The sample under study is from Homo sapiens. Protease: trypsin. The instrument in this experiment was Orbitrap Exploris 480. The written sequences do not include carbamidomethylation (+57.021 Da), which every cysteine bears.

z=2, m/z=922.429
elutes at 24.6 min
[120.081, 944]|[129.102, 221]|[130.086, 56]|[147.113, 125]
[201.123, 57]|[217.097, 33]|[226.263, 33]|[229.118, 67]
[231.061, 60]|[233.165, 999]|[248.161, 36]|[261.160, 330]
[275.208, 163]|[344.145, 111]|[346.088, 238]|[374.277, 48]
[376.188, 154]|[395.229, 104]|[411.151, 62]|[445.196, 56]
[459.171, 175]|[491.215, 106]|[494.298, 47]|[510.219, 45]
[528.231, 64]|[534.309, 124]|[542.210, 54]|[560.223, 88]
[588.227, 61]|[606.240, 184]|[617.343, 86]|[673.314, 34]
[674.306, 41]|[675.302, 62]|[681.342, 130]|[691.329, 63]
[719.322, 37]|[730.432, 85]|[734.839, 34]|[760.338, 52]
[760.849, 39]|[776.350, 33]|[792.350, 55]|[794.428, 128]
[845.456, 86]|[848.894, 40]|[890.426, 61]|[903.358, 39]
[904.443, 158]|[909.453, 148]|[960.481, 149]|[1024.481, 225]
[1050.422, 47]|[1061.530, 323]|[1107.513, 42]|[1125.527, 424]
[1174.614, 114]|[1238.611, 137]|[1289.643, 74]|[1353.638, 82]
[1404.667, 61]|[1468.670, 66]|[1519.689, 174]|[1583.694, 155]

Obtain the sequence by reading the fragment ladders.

The 2+ precursor at m/z 922.429 corresponds to a neutral mass of 1842.843 Da.

y series | from C-terminus | start H2O + H+ (19.018):
y1 147.113: +128.095 = K
y2 275.208: +128.095 = K
y3 374.277: +99.069 = V
y4 534.309: +160.032 = C(+57.02)
y5 681.342: +147.033 = M(+15.99)
y6 794.428: +113.086 = L/I
y7 909.453: +115.025 = D
y8 1024.481: +115.028 = D
y9 1125.527: +101.046 = T
y10 1238.611: +113.084 = L/I
y11 1353.638: +115.027 = D
y12 1468.670: +115.032 = D
y13 1583.694: +115.024 = D
End of the y ladder to MH+: 260.16 = possibly F + L/I (order not shown)

b-ion series, N-terminus onward, starting at 1.007 (a proton):
b2 261.160: +260.153 = possibly F + L/I (order not shown)
b3 376.188: +115.028 = D
b4 491.215: +115.027 = D
b5 606.240: +115.025 = D
b6 719.322: +113.082 = L/I
b 1050.422: +331.100 = residues not identified by this step

That gives (260.153 Da)DDDLTDDLM(+15.99)CVKK; these steps do not settle the rest. L stands for leucine or isoleucine, which have the same mass.

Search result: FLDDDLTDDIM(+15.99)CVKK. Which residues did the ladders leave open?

Gap 260.153 -> FL (260.152)
Its calculated mass is 1842.838 Da, and the precursor gives 1842.843.

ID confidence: very strong
Ion assignments: imm F = 120.081, y1-H2O = 129.102, y1-NH3 = 130.086, y1 = 147.113, internal LD-CO = 201.123, internal LD = 229.118, internal DD = 231.061, a2 = 233.165, b2 = 261.160, y2 = 275.208, internal LDD = 344.145, internal DDD = 346.088, y3 = 374.277, b3 = 376.188, internal DDLT = 445.196, internal LDDD = 459.171, b4 = 491.215, y4 = 534.309, b5-H2O = 588.227, b5 = 606.240, y5-CH4SO = 617.343, y5 = 681.342, a6 = 691.329, b6 = 719.322, y6-CH4SO = 730.432, y12++ = 734.839, y13++ = 792.350, y6 = 794.428, y7-CH4SO = 845.456, y14++ = 848.894, precursor-CH4SO++ = 890.426, y7 = 909.453, y8-CH4SO = 960.481, y8 = 1024.481, b9 = 1050.422, y9-CH4SO = 1061.530, y9-H2O = 1107.513, y9 = 1125.527, y10-CH4SO = 1174.614, y10 = 1238.611, y11-CH4SO = 1289.643, y11 = 1353.638, y12-CH4SO = 1404.667, y12 = 1468.670, y13-CH4SO = 1519.689, y13 = 1583.694